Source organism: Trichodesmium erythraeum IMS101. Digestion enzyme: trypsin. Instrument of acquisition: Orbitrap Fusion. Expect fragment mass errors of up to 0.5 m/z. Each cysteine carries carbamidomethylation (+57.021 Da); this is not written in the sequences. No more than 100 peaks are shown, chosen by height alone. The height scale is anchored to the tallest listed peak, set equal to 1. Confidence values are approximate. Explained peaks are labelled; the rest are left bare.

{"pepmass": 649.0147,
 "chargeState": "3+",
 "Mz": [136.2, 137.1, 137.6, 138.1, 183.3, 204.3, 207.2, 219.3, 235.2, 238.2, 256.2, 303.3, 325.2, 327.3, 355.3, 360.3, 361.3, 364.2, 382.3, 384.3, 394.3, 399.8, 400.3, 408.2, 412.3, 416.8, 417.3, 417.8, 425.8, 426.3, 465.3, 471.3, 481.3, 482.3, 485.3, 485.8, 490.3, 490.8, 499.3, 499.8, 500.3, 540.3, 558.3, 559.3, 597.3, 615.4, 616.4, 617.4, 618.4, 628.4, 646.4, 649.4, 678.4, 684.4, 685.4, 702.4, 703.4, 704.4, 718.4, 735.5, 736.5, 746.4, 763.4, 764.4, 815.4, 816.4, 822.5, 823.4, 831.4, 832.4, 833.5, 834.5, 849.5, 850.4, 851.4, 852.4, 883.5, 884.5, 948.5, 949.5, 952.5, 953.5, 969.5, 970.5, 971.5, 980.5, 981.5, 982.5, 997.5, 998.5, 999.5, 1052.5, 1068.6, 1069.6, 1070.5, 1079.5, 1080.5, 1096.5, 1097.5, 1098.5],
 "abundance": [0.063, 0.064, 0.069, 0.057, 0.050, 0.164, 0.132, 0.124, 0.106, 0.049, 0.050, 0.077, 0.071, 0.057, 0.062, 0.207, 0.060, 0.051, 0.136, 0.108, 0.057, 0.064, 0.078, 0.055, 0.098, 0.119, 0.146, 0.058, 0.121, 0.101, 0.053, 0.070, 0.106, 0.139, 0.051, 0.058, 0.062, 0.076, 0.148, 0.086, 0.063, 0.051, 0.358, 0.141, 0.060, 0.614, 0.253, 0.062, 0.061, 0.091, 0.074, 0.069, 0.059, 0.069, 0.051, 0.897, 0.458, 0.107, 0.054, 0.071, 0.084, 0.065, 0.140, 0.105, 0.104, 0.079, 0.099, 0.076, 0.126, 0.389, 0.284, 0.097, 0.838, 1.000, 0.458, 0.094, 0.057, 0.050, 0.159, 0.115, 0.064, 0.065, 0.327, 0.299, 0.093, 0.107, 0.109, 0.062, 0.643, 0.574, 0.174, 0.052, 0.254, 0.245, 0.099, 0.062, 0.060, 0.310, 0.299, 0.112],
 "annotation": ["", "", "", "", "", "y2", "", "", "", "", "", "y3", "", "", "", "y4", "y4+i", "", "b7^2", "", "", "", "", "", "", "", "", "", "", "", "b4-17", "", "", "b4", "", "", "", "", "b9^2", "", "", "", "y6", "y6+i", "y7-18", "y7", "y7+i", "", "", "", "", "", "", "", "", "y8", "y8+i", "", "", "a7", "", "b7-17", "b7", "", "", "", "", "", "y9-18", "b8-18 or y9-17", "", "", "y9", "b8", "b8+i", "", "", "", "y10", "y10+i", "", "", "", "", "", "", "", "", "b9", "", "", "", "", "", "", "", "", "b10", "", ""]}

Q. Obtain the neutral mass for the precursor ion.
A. 1944.022 Da. Working: subtract the proton mass 1.00728 from the m/z, then multiply by 3.

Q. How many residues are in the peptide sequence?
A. Number of residues: 19.

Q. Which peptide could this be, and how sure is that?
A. NPNRPIASFVFSGPTGVGK 0.99

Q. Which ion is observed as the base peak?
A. At m/z 850.4 the ion is b8, which denotes the first 8 residues (NPNRPIAS), charge 1+.

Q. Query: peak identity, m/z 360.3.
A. Assignment for m/z 360.3: y4, i.e. the last 4 residues (GVGK), charge 1+.

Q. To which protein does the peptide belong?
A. ATPase AAA-2 (Tery_2437, Q112C2), residues 534 to 552.

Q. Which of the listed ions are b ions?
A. b4, b7, b8, b9 and b10.